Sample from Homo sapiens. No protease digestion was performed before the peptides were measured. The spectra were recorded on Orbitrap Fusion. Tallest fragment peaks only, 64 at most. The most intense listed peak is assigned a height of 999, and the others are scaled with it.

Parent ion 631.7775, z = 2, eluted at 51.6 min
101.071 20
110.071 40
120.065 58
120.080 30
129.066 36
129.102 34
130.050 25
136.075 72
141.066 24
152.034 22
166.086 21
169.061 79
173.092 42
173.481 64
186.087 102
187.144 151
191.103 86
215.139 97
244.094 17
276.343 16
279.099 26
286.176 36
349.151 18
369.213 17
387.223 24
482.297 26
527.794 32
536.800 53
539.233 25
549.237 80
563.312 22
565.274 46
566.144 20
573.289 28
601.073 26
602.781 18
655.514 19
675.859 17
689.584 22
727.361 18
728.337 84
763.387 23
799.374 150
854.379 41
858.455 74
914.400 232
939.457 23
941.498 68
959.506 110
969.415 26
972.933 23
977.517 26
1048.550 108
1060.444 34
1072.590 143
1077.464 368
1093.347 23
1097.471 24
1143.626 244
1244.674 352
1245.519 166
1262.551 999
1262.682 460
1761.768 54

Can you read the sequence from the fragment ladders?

Precursor m/z = 631.7775, charge = 2+, neutral mass = 1261.540 Da.

y series (read from the C-terminus; start 19.018, water plus a proton):
y1 166.086: +147.068 = F
y ion 565.274: +399.188 = residues left unassigned
y ion 728.337: +163.063 = Y
y ion 799.374: +71.037 = A
y ion 914.400: +115.026 = D
y ion 1077.464: +163.064 = Y
Spacing between the final y ion and MH+: 185.08 = a mass that would fit A + N, or G + Q

Here is the b series, read from the N-terminus and starting from a proton (1.007):
b2 186.087: +185.080 = a mass that would fit A + N, or G + Q
b3 349.151: +163.064 = Y
b ion 854.379: +505.228 = residues left unassigned
b ion 969.415: +115.036 = D
b ion 1097.471: +128.056 = Q
From the last b ion to the whole peptide (MH+, less water): 147.07 = F

b 854.379 plus y 565.274 differs from the neutral mass plus two protons by 156.10 = R

Sequence with mass gaps: (185.080 Da)YDAYRDQF.

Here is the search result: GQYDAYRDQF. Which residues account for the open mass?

GQ accounts for the 185.080 gap (calc. 185.080).
Peptide mass: 1261.536 Da (calculated).

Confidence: almost certain
Fragment matches: 1262.551 (p+), 1077.464 (y8+), 914.400 (y7+), 799.374 (y6+), 186.087 (b2+), 728.337 (y5+), 549.237 (b9++), 169.061 (b2-NH3+), 136.075 (Y immonium), 565.274 (y4+), 854.379 (b7+), 1060.444 (y8-NH3+), 120.080 (F immonium), 969.415 (b8+), 539.233 (y8++), 1097.471 (b9+), 166.086 (y1+), 101.071 (Q immonium), 349.151 (b3+)
Probably mixed in: TLATIKDDTIAT, 2+, precursor 631.85. Ions: 120.065 (y1+), 191.103 (y2+), 215.139 (b2+), 286.176 (b3+), 387.223 (b4+), 763.387 (y7+), 858.455 (b8+), 959.506 (b9+), 977.517 (y9+), 1048.550 (y10+), 1072.590 (b10+), 1143.626 (b11+)